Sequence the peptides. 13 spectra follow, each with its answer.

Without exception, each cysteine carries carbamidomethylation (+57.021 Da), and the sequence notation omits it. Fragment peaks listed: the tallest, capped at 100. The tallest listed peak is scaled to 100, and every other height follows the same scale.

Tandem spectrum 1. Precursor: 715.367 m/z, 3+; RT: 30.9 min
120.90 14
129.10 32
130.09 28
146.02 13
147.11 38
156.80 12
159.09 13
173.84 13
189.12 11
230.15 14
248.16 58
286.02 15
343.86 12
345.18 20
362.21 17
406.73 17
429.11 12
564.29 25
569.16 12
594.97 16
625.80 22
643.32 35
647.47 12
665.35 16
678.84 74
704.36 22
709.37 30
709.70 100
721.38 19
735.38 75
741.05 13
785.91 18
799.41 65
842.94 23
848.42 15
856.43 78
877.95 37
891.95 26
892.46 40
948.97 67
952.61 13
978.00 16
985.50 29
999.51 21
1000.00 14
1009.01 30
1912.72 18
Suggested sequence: LARGREEWESAALQNANTK (very high, 99%)
Backbone bonds with an ion: 10 of 18
Residues whose order the peaks leave open: L1-E7, W8-E9, S10-A11
Peak labels: 129.10 is y1-H2O, 130.09 is y1-NH3, 147.11 is y1, 159.09 is Imm-W, 230.15 is y2-H2O, 248.16 is y2, 345.18 is y3-NH3, 362.21 is y3, 406.73 is b7(2+), 564.29 is b9(2+), 643.32 is b11(2+), 678.84 is b12(2+), 709.37 is parent-H2O(3+), 709.70 is parent-NH3(3+), 735.38 is b13(2+), 799.41 is b14(2+), 856.43 is b15(2+), 891.95 is b16(2+), 892.46 is b16(2+) isotope, 948.97 is b17(2+), 999.51 is b18(2+)

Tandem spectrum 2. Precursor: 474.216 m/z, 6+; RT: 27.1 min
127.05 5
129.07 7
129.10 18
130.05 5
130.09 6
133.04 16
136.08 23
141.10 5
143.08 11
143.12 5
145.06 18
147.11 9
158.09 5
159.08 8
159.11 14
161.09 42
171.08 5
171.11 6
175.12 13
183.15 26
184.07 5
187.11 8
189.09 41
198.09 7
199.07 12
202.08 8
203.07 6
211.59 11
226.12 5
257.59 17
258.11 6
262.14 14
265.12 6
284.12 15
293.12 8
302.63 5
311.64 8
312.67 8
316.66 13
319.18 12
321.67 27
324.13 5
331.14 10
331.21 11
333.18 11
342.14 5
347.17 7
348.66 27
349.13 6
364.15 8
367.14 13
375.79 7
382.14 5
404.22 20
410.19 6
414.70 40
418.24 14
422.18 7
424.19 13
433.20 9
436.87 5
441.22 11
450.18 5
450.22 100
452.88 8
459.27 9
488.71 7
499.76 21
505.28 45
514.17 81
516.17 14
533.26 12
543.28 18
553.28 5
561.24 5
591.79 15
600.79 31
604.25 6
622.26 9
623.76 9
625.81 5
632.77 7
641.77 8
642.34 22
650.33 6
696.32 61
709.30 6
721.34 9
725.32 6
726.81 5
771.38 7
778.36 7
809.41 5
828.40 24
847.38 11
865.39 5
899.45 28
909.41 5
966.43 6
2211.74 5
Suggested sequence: TSPADHGGSVGSESGGSAVDSVAGEHSVSGR (very high, 99%)
Backbone bonds with an ion: 15 of 30
Residues whose order the peaks leave open: T1-S2, P3-V10, S12-A18, S29-G30
Peak labels: 127.05 is internal GS-H2O, 129.07 is internal AG, 143.12 is internal AV-CO, 145.06 is internal GS, 158.09 is y1-NH3, 159.08 is internal SA, 159.11 is internal SV-CO, 161.09 is a2, 171.08 is b2-H2O, 171.11 is internal AV, 175.12 is y1, 184.07 is internal GGS-H2O, 187.11 is internal SV, 189.09 is b2, 202.08 is internal GGS, 203.07 is internal DS, 258.11 is internal AGE, 284.12 is internal PAD, 312.67 is y6-H2O(2+), 319.18 is y3, 321.67 is y6(2+), 324.13 is internal ADH, 367.14 is internal DHGG, 414.70 is y8(2+), 418.24 is y4, 441.22 is y9-H2O(2+), 450.22 is y9(2+), 499.76 is y10(2+), 505.28 is y5, 543.28 is y11(2+), 591.79 is y12-H2O(2+), 600.79 is y12(2+), 642.34 is y6, 650.33 is y13(2+), 726.81 is b17-H2O(2+), 771.38 is y7, 828.40 is y8, 899.45 is y9, 909.41 is b10, 966.43 is b11

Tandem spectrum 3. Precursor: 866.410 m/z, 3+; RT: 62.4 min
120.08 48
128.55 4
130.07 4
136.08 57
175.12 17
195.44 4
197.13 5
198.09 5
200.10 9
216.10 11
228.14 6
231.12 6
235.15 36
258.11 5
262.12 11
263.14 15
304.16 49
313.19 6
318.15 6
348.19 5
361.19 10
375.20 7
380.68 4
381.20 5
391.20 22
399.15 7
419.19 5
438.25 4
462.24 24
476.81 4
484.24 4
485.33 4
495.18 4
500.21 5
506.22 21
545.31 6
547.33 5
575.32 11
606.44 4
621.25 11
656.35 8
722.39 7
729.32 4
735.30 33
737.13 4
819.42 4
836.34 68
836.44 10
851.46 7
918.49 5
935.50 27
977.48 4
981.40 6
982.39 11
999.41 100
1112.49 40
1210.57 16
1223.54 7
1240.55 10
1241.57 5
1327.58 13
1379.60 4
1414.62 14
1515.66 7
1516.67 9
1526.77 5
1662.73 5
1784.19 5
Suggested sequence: YVQALFNVFTSSQLYTNDSDER (very high, 99%)
Backbone bonds with an ion: 20 of 21
Residues whose order the peaks leave open: Y1-V2
Peak labels: 120.08 is Imm-F, 136.08 is Imm-Y, 175.12 is y1, 198.09 is internal SQ-H2O, 200.10 is internal QA, 216.10 is internal SQ, 228.14 is internal VQ, 235.15 is a2, 262.12 is internal FN, 263.14 is b2, 304.16 is y2, 313.19 is internal QAL, 348.19 is internal VFT, 361.19 is internal FNV, 375.20 is internal LFN, 391.20 is b3, 419.19 is y3, 462.24 is b4, 500.21 is y8(2+), 506.22 is y4, 547.33 is a5, 575.32 is b5, 621.25 is y5, 722.39 is b6, 735.30 is y6, 836.34 is y7, 836.44 is b7, 918.49 is b8-NH3, 935.50 is b8, 981.40 is y8-H2O, 982.39 is y8-NH3, 999.41 is y8, 1112.49 is y9, 1240.55 is y10, 1327.58 is y11, 1414.62 is y12, 1515.66 is y13, 1516.67 is y13 isotope, 1662.73 is y14

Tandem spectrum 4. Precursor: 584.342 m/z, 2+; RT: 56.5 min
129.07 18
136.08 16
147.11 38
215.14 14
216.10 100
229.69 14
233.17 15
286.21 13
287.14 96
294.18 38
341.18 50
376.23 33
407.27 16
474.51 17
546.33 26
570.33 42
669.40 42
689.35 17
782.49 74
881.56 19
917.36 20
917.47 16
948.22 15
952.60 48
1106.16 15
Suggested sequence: TNAVIVYLFK (very high, 99%)
Backbone bonds with an ion: 8 of 9
Residues whose order the peaks leave open: T1-N2
Peak labels: 136.08 is Imm-Y, 147.11 is y1, 216.10 is b2, 287.14 is b3, 294.18 is y2, 376.23 is internal IVY, 407.27 is y3, 570.33 is y4, 669.40 is y5, 782.49 is y6, 881.56 is y7, 952.60 is y8

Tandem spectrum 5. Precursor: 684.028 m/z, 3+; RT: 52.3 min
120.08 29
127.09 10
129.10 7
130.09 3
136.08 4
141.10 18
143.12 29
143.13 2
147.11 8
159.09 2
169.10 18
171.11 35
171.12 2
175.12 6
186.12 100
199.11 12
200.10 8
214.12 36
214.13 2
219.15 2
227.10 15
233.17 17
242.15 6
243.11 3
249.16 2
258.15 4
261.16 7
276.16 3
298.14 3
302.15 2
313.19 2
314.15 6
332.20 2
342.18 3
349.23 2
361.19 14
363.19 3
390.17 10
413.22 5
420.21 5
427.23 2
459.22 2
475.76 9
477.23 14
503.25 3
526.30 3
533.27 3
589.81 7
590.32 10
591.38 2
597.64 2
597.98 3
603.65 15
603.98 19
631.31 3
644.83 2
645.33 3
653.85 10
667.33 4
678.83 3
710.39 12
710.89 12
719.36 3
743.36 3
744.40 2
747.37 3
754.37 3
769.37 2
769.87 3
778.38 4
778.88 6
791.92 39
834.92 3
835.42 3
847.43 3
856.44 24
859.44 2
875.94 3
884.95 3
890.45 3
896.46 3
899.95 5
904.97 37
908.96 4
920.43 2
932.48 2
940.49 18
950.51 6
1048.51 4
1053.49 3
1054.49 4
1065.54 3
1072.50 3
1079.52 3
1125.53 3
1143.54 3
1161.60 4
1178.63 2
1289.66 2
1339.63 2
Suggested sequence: AVAPEYLQIDTEELRFR (very high, 99%)
Backbone bonds with an ion: 11 of 16
Residues whose order the peaks leave open: A1-V2, T11-E13, L14-F16
Peak labels: 120.08 is Imm-F, 136.08 is Imm-Y, 143.12 is a2, 171.11 is b2, 175.12 is y1, 242.15 is b3, 298.14 is internal APE, 390.17 is internal PEY, 475.76 is y7(2+), 503.25 is internal PEYL, 533.27 is y8(2+), 589.81 is y9(2+), 590.32 is y9(2+) isotope, 591.38 is y4, 603.65 is y14(3+), 603.98 is y14(3+) isotope, 631.31 is b6, 644.83 is y10-H2O(2+), 645.33 is y10-NH3(2+), 653.85 is y10(2+), 710.39 is y11(2+), 710.89 is y11(2+) isotope, 744.40 is b7, 791.92 is y12(2+), 847.43 is y13-H2O(2+), 856.44 is y13(2+), 896.46 is y14-NH3(2+), 904.97 is y14(2+), 940.49 is y15(2+), 950.51 is y7, 1048.51 is y8-NH3, 1065.54 is y8, 1161.60 is y9-NH3, 1178.63 is y9, 1289.66 is y10-NH3

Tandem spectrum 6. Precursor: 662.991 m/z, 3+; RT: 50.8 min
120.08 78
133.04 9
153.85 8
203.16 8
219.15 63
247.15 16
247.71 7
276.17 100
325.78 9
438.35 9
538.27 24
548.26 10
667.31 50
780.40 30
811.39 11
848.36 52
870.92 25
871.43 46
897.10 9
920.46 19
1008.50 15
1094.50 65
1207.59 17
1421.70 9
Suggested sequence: FVCDRTTVDILEFDTR (very high, 99%)
Backbone bonds with an ion: 8 of 15
Residues whose order the peaks leave open: C3-V8, F13-D14, T15-R16
Peak labels: 120.08 is Imm-F, 133.04 is Imm-C(cam), 219.15 is a2, 247.15 is b2, 276.17 is y2, 538.27 is y4, 667.31 is y5, 780.40 is y6, 870.92 is y14(2+), 871.43 is y14(2+) isotope, 920.46 is y15(2+), 1008.50 is y8, 1094.50 is b9, 1207.59 is b10

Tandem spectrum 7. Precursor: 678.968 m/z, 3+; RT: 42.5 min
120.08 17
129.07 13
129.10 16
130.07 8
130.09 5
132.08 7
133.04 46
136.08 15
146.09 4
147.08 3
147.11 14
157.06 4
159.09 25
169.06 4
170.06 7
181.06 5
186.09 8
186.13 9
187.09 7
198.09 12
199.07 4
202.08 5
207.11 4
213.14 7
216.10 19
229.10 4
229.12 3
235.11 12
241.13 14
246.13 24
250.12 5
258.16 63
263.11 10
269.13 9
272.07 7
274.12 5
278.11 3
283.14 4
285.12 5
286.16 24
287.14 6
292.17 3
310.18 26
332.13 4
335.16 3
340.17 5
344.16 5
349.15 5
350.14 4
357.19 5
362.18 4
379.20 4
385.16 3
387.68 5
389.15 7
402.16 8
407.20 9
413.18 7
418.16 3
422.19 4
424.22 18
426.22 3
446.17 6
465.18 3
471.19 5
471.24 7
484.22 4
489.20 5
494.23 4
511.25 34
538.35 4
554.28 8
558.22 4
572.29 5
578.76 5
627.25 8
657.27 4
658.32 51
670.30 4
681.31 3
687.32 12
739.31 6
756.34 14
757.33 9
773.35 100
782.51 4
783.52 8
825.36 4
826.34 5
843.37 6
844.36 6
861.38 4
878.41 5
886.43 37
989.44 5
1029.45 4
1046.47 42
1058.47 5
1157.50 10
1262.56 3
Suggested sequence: WVANTDSSQCIDFSNYK (very high, 99%)
Backbone bonds with an ion: 14 of 16
Residues whose order the peaks leave open: W1-V2
Peak labels: 120.08 is Imm-F, 129.10 is y1-H2O, 130.09 is y1-NH3, 133.04 is Imm-C(cam), 136.08 is Imm-Y, 147.08 is y2-NH3(2+), 147.11 is y1, 159.09 is Imm-W, 186.09 is internal AN, 198.09 is internal NT-H2O, 202.08 is internal SN, 207.11 is internal FS-CO, 216.10 is internal NT, 229.12 is internal ID, 235.11 is internal FS, 246.13 is internal CI-CO, 250.12 is internal NY-CO, 258.16 is a2, 263.11 is internal DF, 274.12 is internal CI, 278.11 is internal NY, 286.16 is b2, 287.14 is internal ANT, 292.17 is y2-H2O, 310.18 is y2, 332.13 is internal DFS-H2O, 349.15 is internal FSN, 350.14 is internal DFS, 357.19 is b3, 389.15 is internal CID, 402.16 is internal ANTD, 407.20 is y3-NH3, 418.16 is internal NTDS, 424.22 is y3, 471.24 is b4, 511.25 is y4, 554.28 is b5-H2O, 572.29 is b5, 578.76 is y9-H2O(2+), 658.32 is y5, 687.32 is b6, 756.34 is b7-H2O, 773.35 is y6, 843.37 is b8-H2O, 844.36 is b8-NH3, 861.38 is b8, 886.43 is y7, 989.44 is b9, 1046.47 is y8, 1157.50 is y9-NH3, 1262.56 is b11

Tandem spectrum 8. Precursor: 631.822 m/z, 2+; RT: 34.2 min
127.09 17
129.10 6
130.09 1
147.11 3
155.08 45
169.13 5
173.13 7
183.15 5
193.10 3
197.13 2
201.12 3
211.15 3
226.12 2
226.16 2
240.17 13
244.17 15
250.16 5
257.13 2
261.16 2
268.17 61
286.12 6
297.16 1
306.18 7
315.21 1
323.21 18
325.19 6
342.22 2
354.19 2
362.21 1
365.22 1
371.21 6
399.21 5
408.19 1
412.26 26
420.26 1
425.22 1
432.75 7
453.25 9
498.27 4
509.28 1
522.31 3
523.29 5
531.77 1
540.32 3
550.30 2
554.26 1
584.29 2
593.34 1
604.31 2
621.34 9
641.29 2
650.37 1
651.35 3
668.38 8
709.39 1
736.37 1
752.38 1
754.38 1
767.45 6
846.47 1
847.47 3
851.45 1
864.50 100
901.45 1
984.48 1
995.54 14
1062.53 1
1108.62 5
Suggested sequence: SLTDHSLFTNK (high, 90%)
Backbone bonds with an ion: 7 of 10
Residues whose order the peaks leave open: S1-L2, T3-H5
Peak labels: 129.10 is y1-H2O, 130.09 is y1-NH3, 147.11 is y1, 173.13 is a2, 201.12 is b2, 261.16 is y2, 362.21 is y3, 509.28 is y4, 531.77 is y9(2+), 554.26 is b5, 641.29 is b6, 709.39 is y6, 736.37 is b7-H2O, 754.38 is b7, 901.45 is b8, 984.48 is b9-H2O, 1062.53 is y9

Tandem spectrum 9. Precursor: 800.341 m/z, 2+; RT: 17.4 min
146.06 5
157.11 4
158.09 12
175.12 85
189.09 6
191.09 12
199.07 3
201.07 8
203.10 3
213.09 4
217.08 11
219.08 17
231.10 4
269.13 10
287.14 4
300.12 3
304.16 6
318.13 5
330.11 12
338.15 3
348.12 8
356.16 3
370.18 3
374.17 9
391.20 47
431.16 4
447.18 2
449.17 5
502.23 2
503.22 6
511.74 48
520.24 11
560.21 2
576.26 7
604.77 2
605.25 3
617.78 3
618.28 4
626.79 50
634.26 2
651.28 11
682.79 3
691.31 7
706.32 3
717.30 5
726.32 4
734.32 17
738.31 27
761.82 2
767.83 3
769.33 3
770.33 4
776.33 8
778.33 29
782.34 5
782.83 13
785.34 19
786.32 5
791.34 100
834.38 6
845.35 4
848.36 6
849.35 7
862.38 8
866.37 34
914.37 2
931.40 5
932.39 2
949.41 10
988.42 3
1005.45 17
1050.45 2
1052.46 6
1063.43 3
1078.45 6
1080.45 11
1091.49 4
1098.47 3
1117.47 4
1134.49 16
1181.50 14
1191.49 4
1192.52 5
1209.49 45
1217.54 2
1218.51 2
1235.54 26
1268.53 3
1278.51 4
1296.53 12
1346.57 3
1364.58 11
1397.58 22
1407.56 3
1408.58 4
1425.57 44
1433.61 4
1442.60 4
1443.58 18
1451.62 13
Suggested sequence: MSETERQSMESER (very high, 99%)
Backbone bonds with an ion: 11 of 12
Residues whose order the peaks leave open: M1-S2
Peak labels: 157.11 is y1-H2O, 158.09 is y1-NH3, 175.12 is y1, 189.09 is internal SE-CO, 191.09 is a2, 199.07 is internal SE-H2O, 201.07 is b2-H2O, 203.10 is internal ET-CO, 213.09 is internal ET-H2O, 217.08 is internal SE, 219.08 is b2, 231.10 is internal ET, 287.14 is y2-NH3, 300.12 is internal SET-H2O, 304.16 is y2, 318.13 is internal SET, 330.11 is b3-H2O, 348.12 is b3, 374.17 is y3-NH3, 391.20 is y3, 431.16 is b4-H2O, 447.18 is internal SETE, 449.17 is b4, 502.23 is y4-H2O, 503.22 is y8-NH3(2+), 511.74 is y8(2+), 520.24 is y4, 560.21 is b5-H2O, 576.26 is y9(2+), 605.25 is b10(2+), 617.78 is y10-H2O(2+), 618.28 is y10-NH3(2+), 626.79 is y10(2+), 651.28 is y5, 682.79 is y11-NH3(2+), 691.31 is y11(2+), 706.32 is a6, 726.32 is y12-NH3(2+), 734.32 is b6, 738.31 is y6, 791.34 is parent-H2O(2+), 834.38 is a7, 845.35 is b7-NH3, 848.36 is y7-H2O, 849.35 is y7-NH3, 862.38 is b7, 866.37 is y7, 931.40 is b8-H2O, 932.39 is b8-NH3, 949.41 is b8, 1005.45 is y8-NH3, 1052.46 is a9, 1063.43 is b9-NH3, 1080.45 is b9, 1134.49 is y9-NH3, 1181.50 is a10, 1191.49 is b10-H2O, 1209.49 is b10, 1235.54 is y10-NH3, 1268.53 is a11, 1278.51 is b11-H2O, 1296.53 is b11, 1364.58 is y11-NH3, 1397.58 is a12, 1407.56 is b12-H2O, 1425.57 is b12, 1451.62 is y12-NH3

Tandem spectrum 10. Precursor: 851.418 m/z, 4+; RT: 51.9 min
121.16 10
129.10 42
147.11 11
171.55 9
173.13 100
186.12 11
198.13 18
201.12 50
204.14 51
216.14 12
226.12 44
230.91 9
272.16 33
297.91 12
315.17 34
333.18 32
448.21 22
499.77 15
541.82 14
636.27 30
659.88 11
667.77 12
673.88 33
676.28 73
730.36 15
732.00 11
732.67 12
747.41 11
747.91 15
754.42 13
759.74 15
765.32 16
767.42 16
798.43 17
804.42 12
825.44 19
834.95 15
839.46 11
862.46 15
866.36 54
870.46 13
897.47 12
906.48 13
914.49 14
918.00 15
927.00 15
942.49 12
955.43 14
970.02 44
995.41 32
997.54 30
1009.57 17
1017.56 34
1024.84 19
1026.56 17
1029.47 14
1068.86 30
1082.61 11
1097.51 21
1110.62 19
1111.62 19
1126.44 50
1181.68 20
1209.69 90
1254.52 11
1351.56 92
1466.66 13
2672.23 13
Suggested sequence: SIAIMRPNNLVHFTESKLPQMETEGMDEGK (very high, 99%)
Backbone bonds with an ion: 20 of 29
Residues whose order the peaks leave open: S1-I2, I4-N9, T14-E15, S16-K17, G25-M26
Peak labels: 129.10 is y1-H2O, 147.11 is y1, 173.13 is a2, 186.12 is y2-H2O, 198.13 is internal PQ-CO, 201.12 is b2, 204.14 is y2, 216.14 is internal SK, 226.12 is internal PQ, 272.16 is b3, 315.17 is y3-H2O, 333.18 is y3, 448.21 is y4, 636.27 is y6, 667.77 is y12-NH3(2+), 673.88 is b12(2+), 676.28 is y12(2+), 732.00 is y19(3+), 747.41 is b13(2+), 747.91 is b13(2+) isotope, 759.74 is b20(3+), 765.32 is y7, 862.46 is b15(2+), 866.36 is y8, 897.47 is b16-NH3(2+), 955.43 is y17(2+), 970.02 is b17(2+), 995.41 is y9, 997.54 is b9, 1017.56 is b18-H2O(2+), 1026.56 is b18(2+), 1097.51 is y19(2+), 1110.62 is b10, 1111.62 is b10 isotope, 1126.44 is y10, 1181.68 is a11, 1209.69 is b11, 1254.52 is y11, 1351.56 is y12

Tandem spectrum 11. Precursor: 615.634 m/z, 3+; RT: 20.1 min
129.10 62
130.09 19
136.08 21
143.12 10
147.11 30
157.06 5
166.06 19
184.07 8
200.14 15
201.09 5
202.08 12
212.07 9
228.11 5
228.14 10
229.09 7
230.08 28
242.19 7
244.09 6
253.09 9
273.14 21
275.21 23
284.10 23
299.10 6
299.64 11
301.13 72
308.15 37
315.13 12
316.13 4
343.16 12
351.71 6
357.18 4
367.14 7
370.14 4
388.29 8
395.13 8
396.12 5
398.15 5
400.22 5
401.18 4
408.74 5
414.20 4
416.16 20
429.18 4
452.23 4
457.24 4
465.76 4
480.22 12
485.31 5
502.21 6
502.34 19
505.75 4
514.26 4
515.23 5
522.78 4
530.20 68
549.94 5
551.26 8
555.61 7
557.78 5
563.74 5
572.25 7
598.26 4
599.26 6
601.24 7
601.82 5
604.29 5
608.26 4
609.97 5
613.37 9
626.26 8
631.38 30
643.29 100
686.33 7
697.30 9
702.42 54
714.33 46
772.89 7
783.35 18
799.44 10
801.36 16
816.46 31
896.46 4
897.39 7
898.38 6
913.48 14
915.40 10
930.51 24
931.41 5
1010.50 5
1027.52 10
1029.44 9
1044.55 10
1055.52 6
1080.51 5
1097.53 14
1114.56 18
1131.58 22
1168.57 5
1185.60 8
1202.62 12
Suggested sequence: YHDNIASNNNAENLKK (very high, 99%)
Backbone bonds with an ion: 14 of 15
Residues whose order the peaks leave open: Y1-H2
Peak labels: 129.10 is y1-H2O, 130.09 is y1-NH3, 136.08 is Imm-Y, 147.11 is y1, 184.07 is internal SN-H2O, 200.14 is internal NI-CO, 201.09 is internal AE, 202.08 is internal SN, 228.14 is internal NI, 229.09 is internal NN, 230.08 is internal DN, 242.19 is internal LK, 244.09 is internal EN, 253.09 is internal HD, 273.14 is a2, 275.21 is y2, 301.13 is b2, 315.13 is internal NAE, 316.13 is internal SNN, 343.16 is internal DNI, 351.71 is y6(2+), 357.18 is internal ENL, 367.14 is internal HDN, 388.29 is y3, 398.15 is b3-H2O, 400.22 is y7-NH3(2+), 401.18 is b7(2+), 408.74 is y7(2+), 414.20 is internal DNIA, 416.16 is b3, 429.18 is internal NNAE, 457.24 is y8-NH3(2+), 465.76 is y8(2+), 480.22 is internal HDNI, 485.31 is y4-NH3, 502.21 is a4, 502.34 is y4, 514.26 is y9-NH3(2+), 515.23 is b9(2+), 522.78 is y9(2+), 530.20 is b4, 557.78 is y10-NH3(2+), 563.74 is b10-NH3(2+), 572.25 is b10(2+), 601.82 is y11(2+), 609.97 is parent-NH3(3+), 613.37 is y5-H2O, 626.26 is b5-NH3, 631.38 is y5, 643.29 is b5, 686.33 is a6, 697.30 is b6-NH3, 702.42 is y6, 714.33 is b6, 772.89 is y14(2+), 783.35 is b7-H2O, 799.44 is y7-NH3, 801.36 is b7, 816.46 is y7, 897.39 is b8-H2O, 898.38 is b8-NH3, 913.48 is y8-NH3, 915.40 is b8, 930.51 is y8, 1027.52 is y9-NH3, 1029.44 is b9, 1044.55 is y9, 1114.56 is y10-NH3, 1131.58 is y10, 1185.60 is y11-NH3, 1202.62 is y11

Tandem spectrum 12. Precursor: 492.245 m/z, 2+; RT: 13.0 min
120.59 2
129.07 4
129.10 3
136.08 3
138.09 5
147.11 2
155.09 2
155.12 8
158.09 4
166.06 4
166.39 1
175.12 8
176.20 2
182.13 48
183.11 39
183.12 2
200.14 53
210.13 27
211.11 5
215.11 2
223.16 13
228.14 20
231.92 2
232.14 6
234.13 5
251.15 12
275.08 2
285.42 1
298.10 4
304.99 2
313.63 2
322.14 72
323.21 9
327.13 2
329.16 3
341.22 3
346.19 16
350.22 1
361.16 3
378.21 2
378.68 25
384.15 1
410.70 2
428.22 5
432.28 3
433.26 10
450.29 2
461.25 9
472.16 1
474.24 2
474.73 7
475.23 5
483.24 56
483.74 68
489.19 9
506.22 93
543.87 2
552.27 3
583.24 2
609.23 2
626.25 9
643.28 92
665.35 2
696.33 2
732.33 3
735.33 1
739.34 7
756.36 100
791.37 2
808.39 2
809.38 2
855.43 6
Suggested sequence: QVLHCNGR (very high, 99%)
Backbone bonds with an ion: 7 of 7
Residues whose order the peaks leave open: none
Peak labels: 158.09 is y1-NH3, 175.12 is y1, 200.14 is a2, 210.13 is b2-H2O, 211.11 is b2-NH3, 215.11 is y2-NH3, 223.16 is internal LH-CO, 228.14 is b2, 232.14 is y2, 251.15 is internal LH, 275.08 is internal CN, 298.10 is internal HC, 313.63 is y5-NH3(2+), 322.14 is y5(2+), 323.21 is b3-H2O, 329.16 is y3-NH3, 341.22 is b3, 346.19 is y3, 350.22 is internal VLH, 378.68 is y6(2+), 428.22 is y7(2+), 461.25 is b4-NH3, 483.24 is parent-H2O(2+), 483.74 is parent-NH3(2+), 489.19 is y4-NH3, 506.22 is y4, 626.25 is y5-NH3, 643.28 is y5, 735.33 is b6-NH3, 739.34 is y6-NH3, 756.36 is y6, 791.37 is b7-H2O, 809.38 is b7, 855.43 is y7

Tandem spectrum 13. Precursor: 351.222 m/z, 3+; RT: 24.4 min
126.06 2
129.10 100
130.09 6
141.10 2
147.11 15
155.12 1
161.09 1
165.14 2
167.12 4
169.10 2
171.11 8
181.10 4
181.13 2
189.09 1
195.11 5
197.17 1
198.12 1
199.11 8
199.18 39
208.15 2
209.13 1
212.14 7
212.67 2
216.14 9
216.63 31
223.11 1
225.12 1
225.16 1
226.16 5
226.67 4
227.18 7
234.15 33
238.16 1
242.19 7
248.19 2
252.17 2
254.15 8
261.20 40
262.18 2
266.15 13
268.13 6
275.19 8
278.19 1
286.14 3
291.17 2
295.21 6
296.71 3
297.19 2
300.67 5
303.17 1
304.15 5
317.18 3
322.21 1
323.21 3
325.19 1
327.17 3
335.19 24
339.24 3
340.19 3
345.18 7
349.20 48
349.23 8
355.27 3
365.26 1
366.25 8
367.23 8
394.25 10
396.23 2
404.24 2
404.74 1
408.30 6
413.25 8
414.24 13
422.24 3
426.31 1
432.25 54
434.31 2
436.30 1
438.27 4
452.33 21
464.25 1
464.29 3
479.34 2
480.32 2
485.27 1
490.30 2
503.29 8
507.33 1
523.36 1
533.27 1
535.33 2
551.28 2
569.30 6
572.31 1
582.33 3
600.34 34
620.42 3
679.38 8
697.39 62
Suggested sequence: LIKPPAPTSK (very high, 99%)
Backbone bonds with an ion: 8 of 9
Residues whose order the peaks leave open: none
Peak labels: 129.10 is y1-H2O, 130.09 is y1-NH3, 141.10 is internal PA-CO, 147.11 is y1, 161.09 is internal TS-CO, 167.12 is internal PP-CO, 169.10 is internal PA, 171.11 is internal PT-CO, 181.10 is internal PT-H2O, 189.09 is internal TS, 195.11 is internal PP, 199.11 is internal PT, 199.18 is a2, 216.14 is y2-H2O, 216.63 is y4(2+), 226.16 is internal KP, 226.67 is b4(2+), 227.18 is b2, 234.15 is y2, 242.19 is internal IK, 266.15 is internal PPA, 268.13 is internal PTS-H2O, 275.19 is b5(2+), 286.14 is internal PTS, 300.67 is y6(2+), 317.18 is y3-H2O, 323.21 is internal KPP, 335.19 is y3, 339.24 is internal IKP, 340.19 is y7-H2O(2+), 349.20 is y7(2+), 355.27 is b3, 394.25 is internal KPPA, 404.24 is y8-H2O(2+), 404.74 is y8-NH3(2+), 413.25 is y8(2+), 414.24 is y4-H2O, 432.25 is y4, 434.31 is b4-H2O, 436.30 is internal IKPP, 452.33 is b4, 464.25 is internal PPAPT, 485.27 is y5-H2O, 503.29 is y5, 551.28 is internal PPAPTS, 582.33 is y6-H2O, 600.34 is y6, 620.42 is b6, 679.38 is y7-H2O, 697.39 is y7

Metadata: Proteins were digested with trypsin. MS instrument: Orbitrap Exploris 480 | fragmentation: HCD.